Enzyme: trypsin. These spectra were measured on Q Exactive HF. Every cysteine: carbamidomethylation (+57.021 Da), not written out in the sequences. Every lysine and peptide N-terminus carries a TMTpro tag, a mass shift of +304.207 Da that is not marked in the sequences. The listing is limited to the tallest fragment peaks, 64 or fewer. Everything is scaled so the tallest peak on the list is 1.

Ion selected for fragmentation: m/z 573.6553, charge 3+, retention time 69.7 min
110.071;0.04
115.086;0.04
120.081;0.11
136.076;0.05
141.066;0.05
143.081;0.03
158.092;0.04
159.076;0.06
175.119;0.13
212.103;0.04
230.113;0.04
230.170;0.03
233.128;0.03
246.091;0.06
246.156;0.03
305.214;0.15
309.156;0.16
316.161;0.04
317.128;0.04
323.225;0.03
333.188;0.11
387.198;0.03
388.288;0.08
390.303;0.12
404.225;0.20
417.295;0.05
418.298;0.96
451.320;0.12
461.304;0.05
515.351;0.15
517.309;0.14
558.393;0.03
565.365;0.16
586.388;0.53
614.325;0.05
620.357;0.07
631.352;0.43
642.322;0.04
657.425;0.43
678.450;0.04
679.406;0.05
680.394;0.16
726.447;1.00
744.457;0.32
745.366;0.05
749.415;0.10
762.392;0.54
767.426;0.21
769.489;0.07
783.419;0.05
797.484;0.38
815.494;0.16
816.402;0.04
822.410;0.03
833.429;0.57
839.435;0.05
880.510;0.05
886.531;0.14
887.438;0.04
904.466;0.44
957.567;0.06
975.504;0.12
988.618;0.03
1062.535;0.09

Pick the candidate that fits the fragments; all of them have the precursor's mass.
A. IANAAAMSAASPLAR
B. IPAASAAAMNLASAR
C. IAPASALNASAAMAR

The peptide is IPAASAAAMNLASAR (B). Matched ions (b and y): 3 for A, 19 for B and 10 for C.

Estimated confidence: 99%
Annotation: 175.119 [y1], 246.156 [y2], 333.188 [y3], 404.225 [y4], 517.309 [y5], 631.352 [y6], 762.392 [y7], 833.429 [y8], 904.466 [y9], 975.504 [y10], 1062.535 [y11], 418.298 [b1], 515.351 [b2], 586.388 [b3], 657.425 [b4], 744.457 [b5], 815.494 [b6], 886.531 [b7], 957.567 [b8], 158.092 [y1-NH3], 316.161 [y3-NH3], 387.198 [y4-NH3], 614.325 [y6-NH3], 745.366 [y7-NH3], 816.402 [y8-NH3], 887.438 [y9-NH3], 726.447 [b5-H2O], 797.484 [b6-H2O], 390.303 [a1], 558.393 [a3], 115.086 [AA-CO internal], 141.066 [AS-H2O internal], 143.081 [AA internal], 159.076 [AS internal], 212.103 [AAS-H2O internal], 230.113 [AAS internal], 246.091 [MN internal], 317.128 [AMN internal], 305.214 [whole tag]